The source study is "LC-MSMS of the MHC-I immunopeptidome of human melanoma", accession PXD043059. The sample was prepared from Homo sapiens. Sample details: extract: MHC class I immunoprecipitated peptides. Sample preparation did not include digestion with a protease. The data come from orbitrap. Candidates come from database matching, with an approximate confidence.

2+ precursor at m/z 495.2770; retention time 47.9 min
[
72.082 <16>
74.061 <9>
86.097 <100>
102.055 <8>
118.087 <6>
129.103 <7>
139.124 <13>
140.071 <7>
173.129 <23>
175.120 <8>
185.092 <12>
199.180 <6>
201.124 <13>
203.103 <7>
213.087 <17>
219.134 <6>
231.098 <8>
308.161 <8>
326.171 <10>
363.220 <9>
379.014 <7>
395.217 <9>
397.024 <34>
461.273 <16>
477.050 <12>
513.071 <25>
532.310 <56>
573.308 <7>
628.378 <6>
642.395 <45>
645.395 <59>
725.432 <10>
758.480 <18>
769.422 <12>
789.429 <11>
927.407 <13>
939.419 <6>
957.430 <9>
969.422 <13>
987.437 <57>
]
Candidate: TVM(+15.99)PSALVR (confidence 0.90)
Modifications: oxidation on M3
Elemental formula: C42H76N12O13S
Error: +1.9 ppm
Share of listed intensity explained: 35%
Cleavages seen: 3 of 8
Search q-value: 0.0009
Protein match: Zinc finger CCCH domain-containing protein 7A (ZC3H7A, Q8IWR0)
Neutral mass: 988.539 Da
Residues the ladder does not order: T1-V2, P4-V8
Marked peaks: {"72.082": "immonium V", "74.061": "a1", "86.097": "immonium L/I", "173.129": "a2", "175.120": "y1", "201.124": "b2", "363.220": "y7-CH4SO^2+", "395.217": "y7^2+", "642.395": "y6", "725.432": "y7-CH4SO", "789.429": "y7"}